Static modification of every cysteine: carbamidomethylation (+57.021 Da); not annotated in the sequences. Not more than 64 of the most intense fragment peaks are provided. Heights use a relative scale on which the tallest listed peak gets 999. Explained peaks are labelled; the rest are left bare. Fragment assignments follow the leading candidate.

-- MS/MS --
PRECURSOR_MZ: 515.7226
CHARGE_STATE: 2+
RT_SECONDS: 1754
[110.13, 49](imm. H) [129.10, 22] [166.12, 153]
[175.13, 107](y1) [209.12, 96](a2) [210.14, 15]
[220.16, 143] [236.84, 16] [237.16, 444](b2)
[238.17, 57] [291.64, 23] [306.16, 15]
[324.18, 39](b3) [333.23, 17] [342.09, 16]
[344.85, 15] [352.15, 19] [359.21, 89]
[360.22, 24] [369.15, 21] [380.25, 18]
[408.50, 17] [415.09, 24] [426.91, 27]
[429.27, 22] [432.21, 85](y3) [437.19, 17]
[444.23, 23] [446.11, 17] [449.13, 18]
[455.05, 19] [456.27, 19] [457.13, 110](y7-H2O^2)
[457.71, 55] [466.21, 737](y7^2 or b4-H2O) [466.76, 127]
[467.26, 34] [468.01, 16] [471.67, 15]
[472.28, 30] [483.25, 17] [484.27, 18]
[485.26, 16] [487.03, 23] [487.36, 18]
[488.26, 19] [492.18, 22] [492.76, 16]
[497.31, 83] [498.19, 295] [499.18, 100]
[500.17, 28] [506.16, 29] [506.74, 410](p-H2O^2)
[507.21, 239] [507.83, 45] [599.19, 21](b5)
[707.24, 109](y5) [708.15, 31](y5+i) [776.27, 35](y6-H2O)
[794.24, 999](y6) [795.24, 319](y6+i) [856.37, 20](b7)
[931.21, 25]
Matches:
#1 VHSCDQER: 0.99
PTMs: only the fixed ones; Theoretical neutral mass: 1029.4298 Da; Share of listed intensity explained: 63%; Cleavages seen: 4 of 7; Species: Mus musculus; Stretches of unproven order: V1-H2, C4-D5, Q6-E7

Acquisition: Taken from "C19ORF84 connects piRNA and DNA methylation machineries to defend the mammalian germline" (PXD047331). Organism(s): Mus musculus. Protease used: trypsin. Spectra were acquired by HCD fragmentation; the instrument was Orbitrap Fusion Lumos. Fragments were measured at unit resolution, so match them within 0.5 m/z.